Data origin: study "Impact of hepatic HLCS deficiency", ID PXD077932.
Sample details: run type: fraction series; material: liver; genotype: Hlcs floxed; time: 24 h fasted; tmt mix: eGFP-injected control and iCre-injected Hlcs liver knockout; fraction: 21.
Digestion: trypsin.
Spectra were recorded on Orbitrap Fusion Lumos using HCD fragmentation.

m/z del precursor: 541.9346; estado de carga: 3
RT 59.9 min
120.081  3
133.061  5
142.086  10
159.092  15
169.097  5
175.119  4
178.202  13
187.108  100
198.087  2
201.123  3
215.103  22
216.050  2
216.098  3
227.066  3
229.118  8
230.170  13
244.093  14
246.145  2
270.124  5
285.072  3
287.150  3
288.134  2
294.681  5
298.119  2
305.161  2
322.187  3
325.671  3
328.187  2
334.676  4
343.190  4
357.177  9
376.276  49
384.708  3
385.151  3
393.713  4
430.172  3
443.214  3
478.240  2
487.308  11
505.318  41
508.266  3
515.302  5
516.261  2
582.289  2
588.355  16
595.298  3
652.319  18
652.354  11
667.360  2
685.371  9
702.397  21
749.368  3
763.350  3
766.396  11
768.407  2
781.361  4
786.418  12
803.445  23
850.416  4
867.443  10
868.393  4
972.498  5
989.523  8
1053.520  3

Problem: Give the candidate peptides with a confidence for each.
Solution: DVLDQWTNM(ox)EK(tmt)
P(correct): 99%

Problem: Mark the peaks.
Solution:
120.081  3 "?"
133.061  5 "?"
142.086  10 "?"
159.092  15 "W immonium"
169.097  5 "?"
175.119  4 "?"
178.202  13 "?"
187.108  100 "a2"
198.087  2 "int TN-H2O"
201.123  3 "int LD-CO"
215.103  22 "b2"
216.050  2 "?"
216.098  3 "int TN"
227.066  3 "?"
229.118  8 "int LD"
230.170  13 "whole tag"
244.093  14 "int DQ"
246.145  2 "?"
270.124  5 "int WT-H2O"
285.072  3 "?"
287.150  3 "?"
288.134  2 "int WT"
294.681  5 "?"
298.119  2 "?"
305.161  2 "?"
322.187  3 "?"
325.671  3 "?"
328.187  2 "b3"
334.676  4 "?"
343.190  4 "?"
357.177  9 "int LDQ"
376.276  49 "y1"
384.708  3 "?"
385.151  3 "?"
393.713  4 "?"
430.172  3 "int DQW"
443.214  3 "b4"
478.240  2 "?"
487.308  11 "y2-H2O"
505.318  41 "y2"
508.266  3 "?"
515.302  5 "?"
516.261  2 "?"
582.289  2 "y7-H2O++"
588.355  16 "y3-CH4SO"
595.298  3 "?"
652.319  18 "?"
652.354  11 "y3"
667.360  2 "?"
685.371  9 "?"
702.397  21 "y4-CH4SO"
749.368  3 "y4-NH3"
763.350  3 "?"
766.396  11 "y4"
768.407  2 "?"
781.361  4 "?"
786.418  12 "?"
803.445  23 "y5-CH4SO"
850.416  4 "y5-NH3"
867.443  10 "y5"
868.393  4 "?"
972.498  5 "?"
989.523  8 "y6-CH4SO"
1053.520  3 "y6"

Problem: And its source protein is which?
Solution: Acyl-coenzyme A synthetase ACSM3, mitochondrial (Acsm3, Q3UNX5), residues 57 to 67.

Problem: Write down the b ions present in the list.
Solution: b2, b3 and b4.